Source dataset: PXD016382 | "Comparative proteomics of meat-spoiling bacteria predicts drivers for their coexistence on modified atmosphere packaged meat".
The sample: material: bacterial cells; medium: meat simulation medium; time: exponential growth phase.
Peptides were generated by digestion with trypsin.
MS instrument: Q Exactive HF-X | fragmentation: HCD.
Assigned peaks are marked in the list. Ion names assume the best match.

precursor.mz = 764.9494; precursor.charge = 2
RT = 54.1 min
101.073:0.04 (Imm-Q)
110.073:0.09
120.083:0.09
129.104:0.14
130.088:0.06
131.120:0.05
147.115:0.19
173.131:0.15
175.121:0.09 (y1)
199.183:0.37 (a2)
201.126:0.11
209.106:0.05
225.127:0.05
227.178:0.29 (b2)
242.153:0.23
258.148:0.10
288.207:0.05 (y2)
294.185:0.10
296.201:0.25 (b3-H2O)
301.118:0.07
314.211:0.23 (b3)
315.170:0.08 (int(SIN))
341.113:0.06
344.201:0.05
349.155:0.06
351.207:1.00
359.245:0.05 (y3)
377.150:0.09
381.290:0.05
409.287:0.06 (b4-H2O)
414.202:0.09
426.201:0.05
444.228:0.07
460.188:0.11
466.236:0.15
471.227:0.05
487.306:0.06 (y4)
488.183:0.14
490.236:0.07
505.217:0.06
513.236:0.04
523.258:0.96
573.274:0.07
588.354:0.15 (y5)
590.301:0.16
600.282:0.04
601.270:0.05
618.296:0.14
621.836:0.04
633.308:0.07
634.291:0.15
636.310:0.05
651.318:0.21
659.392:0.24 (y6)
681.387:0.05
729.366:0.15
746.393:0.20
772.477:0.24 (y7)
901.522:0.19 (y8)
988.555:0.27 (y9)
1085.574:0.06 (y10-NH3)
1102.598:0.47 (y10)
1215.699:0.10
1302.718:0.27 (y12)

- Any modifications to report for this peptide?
  The answer is no.

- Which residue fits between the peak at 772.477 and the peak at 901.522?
  The gap equals 129.045 and corresponds to glutamate (E), which has a residue mass of 129.043.

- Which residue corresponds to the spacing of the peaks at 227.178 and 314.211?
  A residue mass of 87.032, that of serine (S), matches the observed gap of 87.033.

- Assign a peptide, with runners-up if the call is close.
  1. LLSINSELATQALR (almost certain, 99%)

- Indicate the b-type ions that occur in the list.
  b2 and b3.

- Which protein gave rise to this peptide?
  P-type Ca(2+) transporter (KII88_09400, A0AB35G163, Leuconostoc gelidum), residues 471 to 484; the same sequence is also encoded elsewhere (other genes: 2).